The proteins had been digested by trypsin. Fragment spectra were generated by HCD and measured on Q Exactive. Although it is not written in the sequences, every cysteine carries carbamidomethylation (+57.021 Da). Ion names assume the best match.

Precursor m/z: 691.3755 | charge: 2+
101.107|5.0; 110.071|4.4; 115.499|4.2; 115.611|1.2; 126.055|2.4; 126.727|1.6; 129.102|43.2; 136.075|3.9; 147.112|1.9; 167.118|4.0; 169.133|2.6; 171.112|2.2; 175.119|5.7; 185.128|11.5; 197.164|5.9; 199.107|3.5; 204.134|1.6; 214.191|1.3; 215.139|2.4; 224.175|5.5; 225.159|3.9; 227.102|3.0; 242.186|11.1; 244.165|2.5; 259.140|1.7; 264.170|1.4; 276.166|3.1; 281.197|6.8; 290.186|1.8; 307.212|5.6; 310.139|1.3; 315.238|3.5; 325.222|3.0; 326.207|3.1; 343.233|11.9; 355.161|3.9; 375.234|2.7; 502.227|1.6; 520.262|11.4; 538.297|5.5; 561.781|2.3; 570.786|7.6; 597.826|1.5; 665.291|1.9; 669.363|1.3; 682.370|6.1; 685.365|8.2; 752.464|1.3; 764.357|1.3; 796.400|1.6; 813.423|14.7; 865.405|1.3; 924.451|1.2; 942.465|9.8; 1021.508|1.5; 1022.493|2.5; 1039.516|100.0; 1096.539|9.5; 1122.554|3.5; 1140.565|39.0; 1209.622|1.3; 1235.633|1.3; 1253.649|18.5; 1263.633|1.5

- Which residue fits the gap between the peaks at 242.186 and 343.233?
  Peak-to-peak difference 101.047; matches threonine (T), residue mass 101.048.

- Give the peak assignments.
  175.119 y1 | 276.166 y2 | 375.234 y3 | 538.297 y4 | 685.365 y5 | 813.423 y6 | 942.465 y7 | 1039.516 y8 | 520.262 y8^2 | 1140.565 y9 | 570.786 y9^2 | 1253.649 y10 | 242.186 b2 | 343.233 b3 | 259.140 y2-NH3 | 796.400 y6-NH3 | 924.451 y7-H2O | 1021.508 y8-H2O | 1022.493 y8-NH3 | 1122.554 y9-H2O | 561.781 y9-H2O^2 | 1235.633 y10-H2O | 224.175 b2-H2O | 225.159 b2-NH3 | 325.222 b3-H2O | 326.207 b3-NH3 | 101.107 a1 | 214.191 a2 | 315.238 a3 | 682.370 p-H2O^2 | 171.112 int(TP-CO) | 199.107 int(TP) | 215.139 int(LT) | 227.102 int(PE) | 355.161 int(PEQ) | 502.227 int(PEQF) | 665.291 int(PEQFY) | 764.357 int(PEQFYV) | 136.075 Y immonium

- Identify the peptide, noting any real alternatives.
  {"KLTPEQFYVTR": "99%"}

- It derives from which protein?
  Methionine-R-sulfoxide reductase B2, mitochondrial (MSRB2, Q9Y3D2), residues 57 to 67.

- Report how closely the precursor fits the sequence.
  Computed m/z 691.3774, giving -2.7 ppm error.